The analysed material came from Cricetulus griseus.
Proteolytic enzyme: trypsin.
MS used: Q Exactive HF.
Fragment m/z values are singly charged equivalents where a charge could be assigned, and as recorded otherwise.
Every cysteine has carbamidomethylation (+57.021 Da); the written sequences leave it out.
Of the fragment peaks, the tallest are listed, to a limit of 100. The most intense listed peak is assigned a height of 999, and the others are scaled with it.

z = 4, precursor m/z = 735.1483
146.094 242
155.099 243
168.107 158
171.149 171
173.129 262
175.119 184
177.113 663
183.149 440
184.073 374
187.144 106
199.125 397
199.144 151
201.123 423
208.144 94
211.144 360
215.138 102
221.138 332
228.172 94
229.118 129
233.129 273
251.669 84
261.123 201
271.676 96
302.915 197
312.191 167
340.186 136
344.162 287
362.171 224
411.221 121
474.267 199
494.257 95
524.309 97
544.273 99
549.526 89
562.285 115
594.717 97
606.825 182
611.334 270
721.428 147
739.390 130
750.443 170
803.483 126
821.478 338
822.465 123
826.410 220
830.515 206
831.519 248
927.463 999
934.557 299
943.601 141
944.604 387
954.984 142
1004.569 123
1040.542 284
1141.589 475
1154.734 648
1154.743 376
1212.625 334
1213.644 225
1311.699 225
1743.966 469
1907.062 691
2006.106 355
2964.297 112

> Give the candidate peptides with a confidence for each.
TPIVPLEALPYTLSMVATITSQHGIER [near certain]

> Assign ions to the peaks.
y1 175.119 | b3 312.191 | int PLE 340.186 | int PYT-H2O 344.162 | int PYT 362.171 | int PLEA 411.221 | y4 474.267 | int PLEAL 524.309 | int PYTLS 562.285 | y11^2+ 606.825 | y5 611.334 | y6 739.390 | b7 750.443 | b8 821.478 | y7 826.410 | y8 927.463 | b9 934.557 | y9 1040.542 | y10 1141.589 | y11 1212.625 | y12 1311.699

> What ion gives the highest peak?
The peak at m/z 927.463 comes from y8, that is, the last 8 residues (TSQHGIER), charge 1+.

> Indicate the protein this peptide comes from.
von Willebrand factor A domain-containing protein 5A (I79_021281, G3IC91), residues 168 to 194 (not unique: other genes encoding it, 3).